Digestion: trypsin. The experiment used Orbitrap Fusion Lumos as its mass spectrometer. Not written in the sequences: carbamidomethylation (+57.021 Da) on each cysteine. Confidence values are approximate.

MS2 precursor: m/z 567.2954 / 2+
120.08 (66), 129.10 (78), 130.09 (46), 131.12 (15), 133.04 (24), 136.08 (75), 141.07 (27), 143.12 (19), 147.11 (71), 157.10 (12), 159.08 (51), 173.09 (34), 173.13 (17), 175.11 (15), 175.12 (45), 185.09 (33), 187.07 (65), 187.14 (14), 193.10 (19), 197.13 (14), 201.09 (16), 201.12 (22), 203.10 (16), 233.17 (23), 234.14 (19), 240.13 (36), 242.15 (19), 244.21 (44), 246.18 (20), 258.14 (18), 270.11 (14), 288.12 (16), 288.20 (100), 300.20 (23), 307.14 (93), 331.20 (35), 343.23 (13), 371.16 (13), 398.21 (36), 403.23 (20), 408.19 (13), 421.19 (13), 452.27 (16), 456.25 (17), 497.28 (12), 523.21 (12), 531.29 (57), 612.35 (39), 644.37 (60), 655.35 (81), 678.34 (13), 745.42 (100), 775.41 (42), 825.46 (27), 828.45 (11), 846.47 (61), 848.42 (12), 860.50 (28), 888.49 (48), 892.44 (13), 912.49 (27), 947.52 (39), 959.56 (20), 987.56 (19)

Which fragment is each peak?
175.12 = y1; 288.20 = y2; 403.23 = y3; 531.29 = y4; 644.37 = y5; 745.42 = y6; 846.47 = y7; 947.52 = y8; 187.07 = b2; 288.12 = b3; 828.45 = y7-H2O; 270.11 = b3-H2O; 371.16 = b4-H2O; 159.08 = a2

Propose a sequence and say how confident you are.
GETTTIQDLR [high, 99%]

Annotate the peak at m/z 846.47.
The m/z 846.47 peak is y7, meaning the last 7 residues (TTIQDLR), charge 1+.

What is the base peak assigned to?
m/z 745.42 is y6: the last 6 residues (TIQDLR), charge 1+.

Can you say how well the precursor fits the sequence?
The m/z calculates to 567.2935, so the error is +3.4 ppm.